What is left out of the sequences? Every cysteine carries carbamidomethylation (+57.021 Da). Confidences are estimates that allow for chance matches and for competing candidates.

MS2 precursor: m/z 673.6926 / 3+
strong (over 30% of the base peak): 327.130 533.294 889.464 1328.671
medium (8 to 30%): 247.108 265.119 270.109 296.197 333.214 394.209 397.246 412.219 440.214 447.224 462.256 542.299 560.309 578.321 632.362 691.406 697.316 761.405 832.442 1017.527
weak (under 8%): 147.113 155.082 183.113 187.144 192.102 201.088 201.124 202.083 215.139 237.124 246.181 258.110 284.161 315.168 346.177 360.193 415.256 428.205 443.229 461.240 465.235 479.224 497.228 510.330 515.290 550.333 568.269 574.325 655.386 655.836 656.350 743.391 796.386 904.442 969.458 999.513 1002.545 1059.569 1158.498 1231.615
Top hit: YTVTLIPGDGIGAEVAESVK
Confidence: almost certain
Mods: none
Formula: C90H147N21O31
Mass error: -0.6 ppm
Bonds covered: 16 of 19
Source protein: Isocitrate dehydrogenase [NAD] subunit 1, mitochondrial (BJF96_g6384, A0A2J8BZZ0)
Position in protein: 47-66
Observed mass: 2018.056 Da
Order not shown by the fragments: Y1-T2, V3-T4, G8-D9
Interpreted peaks: y1 (147.113) | int. PG (155.082) | int. TV-H2O (183.113) | int. TL-CO (187.144) | int. AE (201.088) | int. TV (201.124) | int. TL (215.139) | a2 (237.124) | y2 (246.181) | b2-H2O (247.108) | int. GAE (258.110) | b2 (265.119) | int. PGD (270.109) | int. PGDG (327.130) | y3 (333.214) | b3-H2O (346.177) | int. TVTL (415.256) | int. PGDGI (440.214) | b4-H2O (447.224) | y4 (462.256) | b4 (465.235) | y5 (533.294) | b5-H2O (560.309) | b5 (578.321) | y6 (632.362) | y14-H2O^2 (655.836) | b6 (691.406) | y7-H2O (743.391) | y7 (761.405) | y8 (832.442) | y9 (889.464) | b10-H2O (999.513) | y10 (1002.545) | b10 (1017.527) | y11 (1059.569) | y13 (1231.615) | y14 (1328.671)

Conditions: Sample organism: Verticillium dahliae JR2. The protein sample was treated with trypsin for digestion. Instrument: Q Exactive HF. Charge deconvolution was applied to those fragments whose charge was readable.